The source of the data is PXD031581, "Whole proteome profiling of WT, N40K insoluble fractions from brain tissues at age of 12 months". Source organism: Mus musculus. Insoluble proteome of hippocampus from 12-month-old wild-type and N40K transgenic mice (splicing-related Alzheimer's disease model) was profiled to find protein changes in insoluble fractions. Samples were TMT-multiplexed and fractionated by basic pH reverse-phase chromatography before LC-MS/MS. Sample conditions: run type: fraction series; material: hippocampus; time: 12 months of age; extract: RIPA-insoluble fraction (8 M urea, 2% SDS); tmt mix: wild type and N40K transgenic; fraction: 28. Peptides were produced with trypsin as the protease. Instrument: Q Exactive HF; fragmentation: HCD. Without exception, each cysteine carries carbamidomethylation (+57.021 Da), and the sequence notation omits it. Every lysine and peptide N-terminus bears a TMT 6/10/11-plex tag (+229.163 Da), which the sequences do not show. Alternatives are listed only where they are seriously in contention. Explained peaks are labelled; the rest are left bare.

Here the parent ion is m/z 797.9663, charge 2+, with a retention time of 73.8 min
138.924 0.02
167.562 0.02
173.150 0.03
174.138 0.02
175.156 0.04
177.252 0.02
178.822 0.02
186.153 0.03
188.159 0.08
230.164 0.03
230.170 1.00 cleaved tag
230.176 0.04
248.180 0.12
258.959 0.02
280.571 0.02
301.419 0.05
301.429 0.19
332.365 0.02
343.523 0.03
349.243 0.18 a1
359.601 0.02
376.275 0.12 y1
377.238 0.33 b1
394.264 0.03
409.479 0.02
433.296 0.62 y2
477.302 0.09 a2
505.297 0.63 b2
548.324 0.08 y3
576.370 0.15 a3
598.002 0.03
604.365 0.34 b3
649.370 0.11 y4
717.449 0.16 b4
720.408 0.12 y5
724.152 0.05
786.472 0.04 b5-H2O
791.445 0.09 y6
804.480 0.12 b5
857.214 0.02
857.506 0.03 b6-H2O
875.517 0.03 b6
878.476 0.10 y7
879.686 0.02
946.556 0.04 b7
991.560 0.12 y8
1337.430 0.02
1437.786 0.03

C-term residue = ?
K (lysine).

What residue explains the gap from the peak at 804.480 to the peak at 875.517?
The interval measures 71.037 and matches alanine (A), residue mass 71.037.

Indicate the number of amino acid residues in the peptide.
Length: 11 residues.

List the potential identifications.
FQVLSAATDGK
Assignment confidence: 0.99

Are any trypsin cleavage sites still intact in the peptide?
No, none.

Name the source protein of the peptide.
Cytoplasmic dynein 2 intermediate chain 2 (Dync2i2, Q5U4F6), residues 285 to 295.

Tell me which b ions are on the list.
b1, b2, b3, b4, b5, b6 and b7.

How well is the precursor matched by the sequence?
The mass error is +3.0 ppm, as the calculated m/z is 797.9639.